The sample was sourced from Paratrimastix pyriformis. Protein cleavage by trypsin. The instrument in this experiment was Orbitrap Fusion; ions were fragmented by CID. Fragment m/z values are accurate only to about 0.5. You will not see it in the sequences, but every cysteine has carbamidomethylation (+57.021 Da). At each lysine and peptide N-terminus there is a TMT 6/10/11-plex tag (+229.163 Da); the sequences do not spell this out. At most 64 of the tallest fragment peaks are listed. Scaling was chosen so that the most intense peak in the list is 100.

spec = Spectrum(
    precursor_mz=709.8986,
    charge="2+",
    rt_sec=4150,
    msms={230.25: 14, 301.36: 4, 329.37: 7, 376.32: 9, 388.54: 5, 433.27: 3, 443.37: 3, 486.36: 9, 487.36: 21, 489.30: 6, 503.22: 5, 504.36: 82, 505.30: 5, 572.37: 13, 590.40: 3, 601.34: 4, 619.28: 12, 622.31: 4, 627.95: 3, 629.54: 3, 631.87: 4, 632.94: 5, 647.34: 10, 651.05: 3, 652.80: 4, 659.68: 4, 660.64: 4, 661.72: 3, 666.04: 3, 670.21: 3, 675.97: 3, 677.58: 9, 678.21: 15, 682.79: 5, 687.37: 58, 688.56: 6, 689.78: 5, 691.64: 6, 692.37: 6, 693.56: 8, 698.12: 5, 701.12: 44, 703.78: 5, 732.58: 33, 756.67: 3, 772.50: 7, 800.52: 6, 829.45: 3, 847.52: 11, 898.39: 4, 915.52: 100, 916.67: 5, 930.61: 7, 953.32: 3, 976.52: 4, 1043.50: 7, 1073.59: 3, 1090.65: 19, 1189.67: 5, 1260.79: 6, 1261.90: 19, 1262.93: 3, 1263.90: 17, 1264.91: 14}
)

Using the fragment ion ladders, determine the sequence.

With a charge of 2+, the precursor at m/z 709.8986 amounts to 1417.783 Da as a neutral molecule.

y series | from C-terminus | start H2O + H+ (19.018):
y1 376.32: +357.30 = K(+229.16)
y2 504.36: +128.04 = Q
y3 619.28: +114.92 = D
y4 732.58: +113.30 = L/I
y5 847.52: +114.94 = D
y6 976.52: +129.00 = E
y7 1090.65: +114.13 = N
Going from the last y ion to the whole peptide (MH+): 328.14 = V with the terminal +229.16

b ions read from the N-terminal end; the starting point is a proton (1.007):
b1 329.37: +328.36 = V with the terminal +229.16
b2 443.37: +114.00 = N
b3 572.37: +129.00 = E
b4 687.37: +115.00 = D
b5 800.52: +113.15 = L/I
b6 915.52: +115.00 = D
b7 1043.50: +127.98 = Q
Subtracting water and the last b ion from MH+: 357.28 = K(+229.16)

The match is VNEDLDQK (calculated mass 1417.782 Da). Note that the steps do not separate L from I.

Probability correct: 99%
Assigned peaks: 376.32 -> y1, 504.36 -> y2, 619.28 -> y3, 732.58 -> y4, 847.52 -> y5, 976.52 -> y6, 1090.65 -> y7, 329.37 -> b1, 443.37 -> b2, 572.37 -> b3, 687.37 -> b4, 800.52 -> b5, 915.52 -> b6, 1043.50 -> b7, 486.36 -> y2-H2O, 487.36 -> y2-NH3, 601.34 -> y3-H2O, 829.45 -> y5-H2O, 1073.59 -> y7-NH3, 898.39 -> b6-NH3, 301.36 -> a1, 772.50 -> a5, 701.12 -> parent-H2O 2+, 505.30 -> y2 isotope, 688.56 -> b4 isotope, 916.67 -> b6 isotope